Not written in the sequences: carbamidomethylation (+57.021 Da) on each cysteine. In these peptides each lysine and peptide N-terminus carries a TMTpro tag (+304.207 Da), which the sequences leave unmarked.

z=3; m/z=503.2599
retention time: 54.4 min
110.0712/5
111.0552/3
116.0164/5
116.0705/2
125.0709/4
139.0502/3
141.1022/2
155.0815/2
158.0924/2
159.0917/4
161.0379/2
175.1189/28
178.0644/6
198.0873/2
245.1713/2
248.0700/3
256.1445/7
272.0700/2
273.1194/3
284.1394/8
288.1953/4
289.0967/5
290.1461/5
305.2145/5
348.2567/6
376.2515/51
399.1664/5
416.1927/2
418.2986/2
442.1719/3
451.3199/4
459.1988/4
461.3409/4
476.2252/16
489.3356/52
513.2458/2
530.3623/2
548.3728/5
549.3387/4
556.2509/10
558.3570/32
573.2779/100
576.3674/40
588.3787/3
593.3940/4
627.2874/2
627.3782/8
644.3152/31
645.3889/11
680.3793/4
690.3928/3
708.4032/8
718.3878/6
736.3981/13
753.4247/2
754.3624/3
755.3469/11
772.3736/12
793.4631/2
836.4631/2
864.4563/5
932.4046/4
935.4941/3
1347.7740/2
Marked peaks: 175.1189 (y_1 +R); 290.1461 (y_2 +D); 476.2252 (y_3 +W); 573.2779 (y_4 +P); 644.3152 (y_5 +A); 772.3736 (y_6 +Q); 932.4046 (y_7 +C); 376.2515 (b_1 +A); 489.3356 (b_2 +L); 576.3674 (b_3 +S); 736.3981 (b_4 +C); 864.4563 (b_5 +Q); 935.4941 (b_6 +A); 158.0924 (y_1-17); 273.1194 (y_2-17); 459.1988 (y_3-17); 556.2509 (y_4-17); 627.2874 (y_5-17); 754.3624 (y_6-18); 755.3469 (y_6-17); 558.3570 (b_3-18); 718.3878 (b_4-18); 348.2567 (a_1); 461.3409 (a_2); 548.3728 (a_3); 708.4032 (a_4); 836.4631 (a_5); 248.0700 (internal-SC); 256.1445 (internal-PW-28); 284.1394 (internal-PW); 289.0967 (internal-CQ); 399.1664 (internal-PWD); 159.0917 (W immonium); 305.2145 (whole tag)
Candidates, best first:
#1 ALSCQAPWDR (99%)
Modifications: only the fixed ones
Chemical formula: C59[13C]7H103N17[15N]2O19S
Precursor mass error: +0.3 ppm
Share of listed intensity explained: 83%
Precursor neutral mass: 1506.758 Da

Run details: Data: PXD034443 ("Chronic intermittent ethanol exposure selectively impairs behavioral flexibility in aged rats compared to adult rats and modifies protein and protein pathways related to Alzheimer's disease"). Sample source (organism): Rattus norvegicus. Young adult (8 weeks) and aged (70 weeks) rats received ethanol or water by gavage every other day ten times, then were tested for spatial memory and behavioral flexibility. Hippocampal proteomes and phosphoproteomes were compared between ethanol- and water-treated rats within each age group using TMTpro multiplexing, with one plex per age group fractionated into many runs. Sample details: material: hippocampus; time: aged (70 weeks old at start); tmt mix: ethanol gavage and water gavage rats; fraction: 3. The proteins were cleaved with trypsin. These spectra were measured on Q Exactive HF.